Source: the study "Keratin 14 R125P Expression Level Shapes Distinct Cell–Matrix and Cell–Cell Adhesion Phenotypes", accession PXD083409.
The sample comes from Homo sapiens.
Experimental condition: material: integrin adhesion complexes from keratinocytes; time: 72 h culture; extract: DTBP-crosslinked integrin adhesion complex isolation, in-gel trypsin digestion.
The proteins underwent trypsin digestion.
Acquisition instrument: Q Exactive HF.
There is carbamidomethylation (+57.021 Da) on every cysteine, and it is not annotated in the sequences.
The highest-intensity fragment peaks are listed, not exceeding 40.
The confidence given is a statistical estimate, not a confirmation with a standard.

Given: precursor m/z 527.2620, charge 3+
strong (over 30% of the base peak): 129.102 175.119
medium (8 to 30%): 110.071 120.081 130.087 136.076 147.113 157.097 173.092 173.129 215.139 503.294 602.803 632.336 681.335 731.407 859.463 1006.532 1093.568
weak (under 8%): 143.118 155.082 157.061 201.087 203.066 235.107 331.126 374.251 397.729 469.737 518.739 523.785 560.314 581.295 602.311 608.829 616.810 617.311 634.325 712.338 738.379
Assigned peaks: [(175.12, "y1+ +R"), (374.25, "y3+ +AK"), (503.29, "y4+ +E"), (632.34, "y5+ +E"), (731.41, "y6+ +V"), (859.46, "y7+ +Q"), (1006.53, "y8+ +F"), (1093.57, "y9+ +S"), (712.34, "y12++ +SDQ"), (157.10, "b2+ +GV"), (602.31, "y10-H2O++"), (602.80, "y10-NH3++"), (129.10, "a2+"), (173.09, "int EA-CO"), (201.09, "int EA"), (203.07, "int SD"), (235.11, "int SF"), (331.13, "int SDQ"), (120.08, "immonium F")]
Matches:
#1 GVSDQSFQVEEAKR (confidence 99%)
Modifications: none
Error: +0.2 ppm
Bonds covered: 9 of 13
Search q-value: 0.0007
Protein match: Laminin subunit gamma-2 (LAMC2, Q13753)
Protein positions: 860-873
Precursor neutral mass: 1578.764 Da
Order taken from the database: G1-V2, S3-Q5, A12-K13